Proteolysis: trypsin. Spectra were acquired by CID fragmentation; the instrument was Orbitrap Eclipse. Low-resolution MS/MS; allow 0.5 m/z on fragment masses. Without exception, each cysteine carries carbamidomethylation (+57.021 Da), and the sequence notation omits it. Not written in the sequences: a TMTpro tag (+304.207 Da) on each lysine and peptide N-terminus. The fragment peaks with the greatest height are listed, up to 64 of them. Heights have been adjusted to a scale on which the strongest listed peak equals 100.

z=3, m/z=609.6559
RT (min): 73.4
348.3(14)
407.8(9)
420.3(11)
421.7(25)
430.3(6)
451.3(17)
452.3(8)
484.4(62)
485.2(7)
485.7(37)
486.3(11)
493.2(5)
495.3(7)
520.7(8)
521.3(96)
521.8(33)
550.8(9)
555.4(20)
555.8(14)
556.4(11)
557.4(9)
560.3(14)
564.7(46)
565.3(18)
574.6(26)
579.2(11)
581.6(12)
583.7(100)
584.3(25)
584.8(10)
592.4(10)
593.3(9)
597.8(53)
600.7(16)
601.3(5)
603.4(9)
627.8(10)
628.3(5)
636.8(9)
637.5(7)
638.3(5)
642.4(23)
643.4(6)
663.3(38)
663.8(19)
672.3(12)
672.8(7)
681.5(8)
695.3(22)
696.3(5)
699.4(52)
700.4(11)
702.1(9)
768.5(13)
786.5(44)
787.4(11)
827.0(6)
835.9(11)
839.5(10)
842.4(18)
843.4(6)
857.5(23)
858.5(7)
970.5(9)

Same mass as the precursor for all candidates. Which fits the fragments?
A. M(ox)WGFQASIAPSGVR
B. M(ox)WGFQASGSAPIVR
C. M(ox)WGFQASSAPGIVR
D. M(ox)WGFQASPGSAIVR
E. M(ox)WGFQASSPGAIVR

Option B: M(ox)WGFQASGSAPIVR.

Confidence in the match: 99%
Explained peaks:
mz,ion
484.4,y4
485.7,b5++
493.2,y10++
521.3,b6++
555.4,y5
555.8,b7-H2O++
564.7,b7++
627.8,b9-H2O++
636.8,b9++
642.4,y6
643.4,y6 M+1
663.3,b10-H2O++
672.3,b10++
681.5,y7-H2O
695.3,b3
696.3,b3 M+1
699.4,y7
700.4,y7 M+1
768.5,b12-H2O++ or y8-H2O
786.5,y8
787.4,y8 M+1
827.0,b13++
842.4,b4
843.4,b4 M+1
857.5,y9
858.5,y9 M+1
970.5,b5